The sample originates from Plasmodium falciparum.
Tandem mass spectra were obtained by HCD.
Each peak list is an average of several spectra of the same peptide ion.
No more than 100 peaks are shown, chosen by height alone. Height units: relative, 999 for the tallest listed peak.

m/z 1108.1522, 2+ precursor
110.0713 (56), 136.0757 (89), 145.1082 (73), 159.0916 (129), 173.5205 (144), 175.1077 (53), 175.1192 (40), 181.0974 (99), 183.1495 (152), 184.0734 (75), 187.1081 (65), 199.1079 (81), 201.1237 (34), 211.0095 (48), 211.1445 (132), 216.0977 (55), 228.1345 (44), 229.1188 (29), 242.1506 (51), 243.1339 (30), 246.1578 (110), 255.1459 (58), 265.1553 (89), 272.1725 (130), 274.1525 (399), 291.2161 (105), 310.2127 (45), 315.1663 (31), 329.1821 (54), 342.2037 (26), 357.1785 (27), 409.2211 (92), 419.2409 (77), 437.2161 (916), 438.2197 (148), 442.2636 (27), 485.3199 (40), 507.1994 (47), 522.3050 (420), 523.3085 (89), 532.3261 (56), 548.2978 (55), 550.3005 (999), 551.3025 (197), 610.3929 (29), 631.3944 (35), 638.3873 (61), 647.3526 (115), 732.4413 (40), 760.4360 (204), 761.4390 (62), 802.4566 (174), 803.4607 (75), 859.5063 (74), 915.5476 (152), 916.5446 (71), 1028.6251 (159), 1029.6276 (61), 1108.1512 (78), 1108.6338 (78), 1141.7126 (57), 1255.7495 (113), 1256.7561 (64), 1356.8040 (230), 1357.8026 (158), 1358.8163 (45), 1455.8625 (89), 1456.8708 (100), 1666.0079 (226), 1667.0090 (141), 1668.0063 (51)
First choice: [+144.1021]-EYLPIVTNLIIGNVLFPR (confidence 99%)
Modified residues: an iTRAQ 4-plex tag on the N-terminus; Formula: C103[13C]3H171N24[15N]O26; Cleavages seen: 16 of 17; Residues whose order the peaks leave open: G12-N13
Peak assignments:
136.08 → immonium Y
145.11 → cleaved tag
175.12 → y1
183.15 → internal LP-CO
201.12 → internal VT
211.14 → internal LP
216.10 → internal TN
228.13 → internal NL
246.16 → a1
255.15 → y2-NH3
272.17 → y2
274.15 → b1
310.21 → internal PIV
315.17 → internal VTN
329.18 → internal TNL
409.22 → a2
419.24 → y3
437.22 → b2
438.22 → b2 isotope
442.26 → internal TNLI
522.31 → a3
523.31 → a3 isotope
532.33 → y4
550.30 → b3
551.30 → b3 isotope
631.39 → y5
638.39 → internal PIVTNL
647.35 → b4
732.44 → a5
760.44 → b5
761.44 → b5 isotope
802.46 → y7
803.46 → y7 isotope
859.51 → b6
915.55 → y8
916.54 → y8 isotope
1028.63 → y9
1029.63 → y9 isotope
1108.15 → precursor++
1141.71 → y10
1255.75 → y11
1256.76 → y11 isotope
1356.80 → y12
1357.80 → y12 isotope
1358.82 → y12 2nd isotope
1455.86 → y13
1456.87 → y13 isotope
1666.01 → y15
1667.01 → y15 isotope
1668.01 → y15 2nd isotope